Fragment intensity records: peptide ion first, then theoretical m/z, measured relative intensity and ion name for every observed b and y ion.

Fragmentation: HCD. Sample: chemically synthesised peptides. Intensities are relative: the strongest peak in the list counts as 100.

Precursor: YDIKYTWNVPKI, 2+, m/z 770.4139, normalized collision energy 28
357.250 Th / 100 "y3"
1020.551 Th / 51 "y8"
631.369 Th / 42 "y10(2+)"
1183.578 Th / 40 "b9"
857.488 Th / 25 "y7"
279.098 Th / 19 "b2"
1148.646 Th / 18 "y9"
574.827 Th / 16 "y9(2+)"
260.197 Th / 14 "y2"
683.340 Th / 12 "b5"
1084.510 Th / 12 "b8"
456.318 Th / 9 "y4"
756.440 Th / 9 "y6"
392.182 Th / 7 "b3"
688.882 Th / 7 "y11(2+)"
784.388 Th / 7 "b6"
570.361 Th / 5 "y5"
520.277 Th / 4 "b4"
542.759 Th / 4 "b8(2+)"
970.467 Th / 4 "b7"

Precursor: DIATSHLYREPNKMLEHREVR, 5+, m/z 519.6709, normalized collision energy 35
657.351 Th / 100 "y15(3+)"
348.699 Th / 84 "y5(2+)"
619.656 Th / 61 "y14(3+)"
732.048 Th / 54 "y17(3+)"
175.119 Th / 43 "y1"
274.187 Th / 35 "y2"
703.037 Th / 35 "y16(3+)"
229.118 Th / 30 "b2"
535.282 Th / 17 "y8(2+)"
704.878 Th / 16 "y11(2+)"
470.254 Th / 15 "y11(3+)"
765.731 Th / 12 "y18(3+)"
599.330 Th / 11 "y9(2+)"
469.762 Th / 10 "y7(2+)"
769.399 Th / 10 "y12(2+)"
513.268 Th / 9 "y12(3+)"
565.302 Th / 9 "y13(3+)"
656.351 Th / 7 "y10(2+)"
403.230 Th / 6 "y3"
509.263 Th / 6 "b13(3+)"
696.390 Th / 6 "y5"
300.155 Th / 4 "b3"
280.169 Th / 2 "y4(2+)"

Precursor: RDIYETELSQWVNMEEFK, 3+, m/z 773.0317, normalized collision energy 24
907.416 Th / 100 "b7"
896.418 Th / 79 "y7"
797.350 Th / 76 "y6"
1082.498 Th / 66 "y8"
1235.590 Th / 56 "b10"
1020.500 Th / 40 "b8"
711.338 Th / 33 "b11(2+)"
1107.532 Th / 23 "b9"
554.269 Th / 22 "b9(2+)"
294.181 Th / 21 "y2"
1297.588 Th / 21 "y10"
552.266 Th / 19 "y4"
677.325 Th / 19 "b5"
510.753 Th / 18 "b8(2+)"
1210.556 Th / 18 "y9"
454.211 Th / 17 "b7(2+)"
147.113 Th / 16 "y1"
423.224 Th / 15 "y3"
778.373 Th / 15 "b6"
683.307 Th / 12 "y5"
618.299 Th / 11 "b10(2+)"
541.752 Th / 10 "y8(2+)"
605.782 Th / 8 "y9(2+)"
760.873 Th / 7 "b12(2+)"
448.713 Th / 6 "y7(2+)"
649.298 Th / 6 "y10(2+)"
883.414 Th / 5 "b14(2+)"
947.936 Th / 5 "b15(2+)"
385.219 Th / 4 "b3"
705.840 Th / 4 "y11(2+)"

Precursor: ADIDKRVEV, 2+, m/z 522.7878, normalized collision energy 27
429.756 Th / 100 "y7(2+)"
745.420 Th / 49 "y6"
464.248 Th / 42 "b8(2+)"
630.393 Th / 39 "y5"
487.269 Th / 36 "y8(2+)"
858.504 Th / 17 "y7"
187.071 Th / 12 "b2"
415.182 Th / 12 "b4"
502.298 Th / 10 "y4"
315.700 Th / 7 "y5(2+)"
300.155 Th / 6 "b3"
373.214 Th / 6 "y6(2+)"
798.447 Th / 6 "b7"
118.086 Th / 5 "y1"
699.378 Th / 5 "b6"
973.531 Th / 4 "y8"
247.129 Th / 3 "y2"
927.489 Th / 3 "b8"

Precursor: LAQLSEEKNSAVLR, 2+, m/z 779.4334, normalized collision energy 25
313.187 Th / 100 "b3"
687.373 Th / 100 "y12(2+)"
1132.596 Th / 100 "y10"
722.891 Th / 50 "y13(2+)"

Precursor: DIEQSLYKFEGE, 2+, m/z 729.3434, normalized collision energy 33
229.118 Th / 100 "b2"
609.288 Th / 93 "y5"
772.351 Th / 84 "y6"
205.082 Th / 82 "y2"
972.467 Th / 53 "y8"
148.060 Th / 47 "y1"
358.161 Th / 39 "b3"
573.251 Th / 25 "b5"
885.435 Th / 24 "y7"
481.193 Th / 21 "y4"
486.219 Th / 14 "b4"
1124.562 Th / 11 "b9"
1100.526 Th / 9 "y9"
1229.568 Th / 9 "y10"
686.336 Th / 8 "b6"
849.399 Th / 8 "b7"
1253.605 Th / 6 "b10"

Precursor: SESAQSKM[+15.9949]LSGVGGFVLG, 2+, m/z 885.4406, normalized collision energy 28
668.314 Th / 100 "b14(2+)"
741.848 Th / 78 "b15(2+)"
1221.578 Th / 54 "b12"
978.456 Th / 37 "b9"
1335.621 Th / 32 "b14"
189.123 Th / 30 "y2"
791.383 Th / 30 "b16(2+)"
217.082 Th / 29 "b2"
639.803 Th / 29 "b13(2+)"
611.293 Th / 28 "b12(2+)"
1482.689 Th / 26 "b15"
1065.488 Th / 23 "b10"
304.114 Th / 20 "b3"
503.210 Th / 20 "b5"
777.403 Th / 19 "y16(2+)"
561.758 Th / 18 "b11(2+)"
1122.510 Th / 18 "b11"
288.192 Th / 15 "y3"
1278.599 Th / 14 "b13"
375.151 Th / 12 "b4"
1267.672 Th / 10 "y13"
865.372 Th / 9 "b8"
590.242 Th / 7 "b6"
1581.758 Th / 7 "b16"
533.248 Th / 6 "b10(2+)"
549.303 Th / 6 "y6"

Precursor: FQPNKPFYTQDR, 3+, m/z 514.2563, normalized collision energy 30
926.437 Th / 100 "y7"
633.317 Th / 45 "y10(2+)"
276.134 Th / 24 "b2"
527.769 Th / 16 "y8(2+)"
519.252 Th / 10 "y4"
175.119 Th / 9 "y1"
829.384 Th / 9 "y6"
682.315 Th / 8 "y5"
463.722 Th / 7 "y7(2+)"
1054.532 Th / 7 "y8"
584.791 Th / 5 "y9(2+)"
418.204 Th / 3 "y3"

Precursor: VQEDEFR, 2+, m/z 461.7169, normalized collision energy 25
695.299 Th / 100 "y5"
228.134 Th / 34 "b2"
412.183 Th / 17 "y6(2+)"
566.257 Th / 17 "y4"
823.358 Th / 15 "y6"
322.187 Th / 7 "y2"
451.230 Th / 6 "y3"
175.119 Th / 4 "y1"
357.177 Th / 4 "b3"

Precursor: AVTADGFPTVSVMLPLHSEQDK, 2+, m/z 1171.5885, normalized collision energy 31
953.469 Th / 100 "y8"
1680.863 Th / 64 "y15"
1383.694 Th / 35 "y12"
743.332 Th / 28 "y6"
1197.593 Th / 25 "y10"
1066.553 Th / 23 "y9"
606.273 Th / 20 "y5"
840.935 Th / 20 "y15(2+)"
662.314 Th / 16 "b7"
272.160 Th / 13 "b3"
1296.662 Th / 12 "y11"
171.113 Th / 11 "b2"
515.246 Th / 11 "b6"
458.225 Th / 6 "b5"
692.350 Th / 6 "y12(2+)"
1482.762 Th / 6 "y13"
1583.810 Th / 6 "y14"
519.241 Th / 5 "y4"
856.416 Th / 4 "y7"
914.469 Th / 4 "y16(2+)"
262.140 Th / 3 "y2"
343.198 Th / 3 "b4"
390.198 Th / 3 "y3"
942.980 Th / 3 "y17(2+)"
1884.952 Th / 3 "y17"
147.113 Th / 2 "y1"
741.885 Th / 2 "y13(2+)"
860.415 Th / 2 "b9"
959.483 Th / 2 "b10"
1046.515 Th / 2 "b11"
1086.536 Th / 2 "y20(2+)"
1827.931 Th / 2 "y16"
1276.624 Th / 1 "b13"

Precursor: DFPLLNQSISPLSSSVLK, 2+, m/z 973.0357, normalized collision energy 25
841.988 Th / 100 "y16(2+)"
917.530 Th / 32 "y9"
1359.748 Th / 26 "y13"
1117.646 Th / 20 "y11"
830.498 Th / 17 "y8"
586.324 Th / 13 "b5"
473.239 Th / 12 "b4"
360.155 Th / 11 "b3"
1030.614 Th / 11 "y10"
1245.705 Th / 11 "y12"
1472.832 Th / 9 "y14"
828.425 Th / 5 "b7"
260.197 Th / 4 "y2"
620.361 Th / 4 "y6"
700.366 Th / 4 "b6"
1028.541 Th / 4 "b9"
263.103 Th / 3 "b2"
533.329 Th / 3 "y5"
736.920 Th / 3 "y14(2+)"
915.457 Th / 3 "b8"
1115.573 Th / 3 "b10"
446.297 Th / 1 "y4"
1585.916 Th / 1 "y15"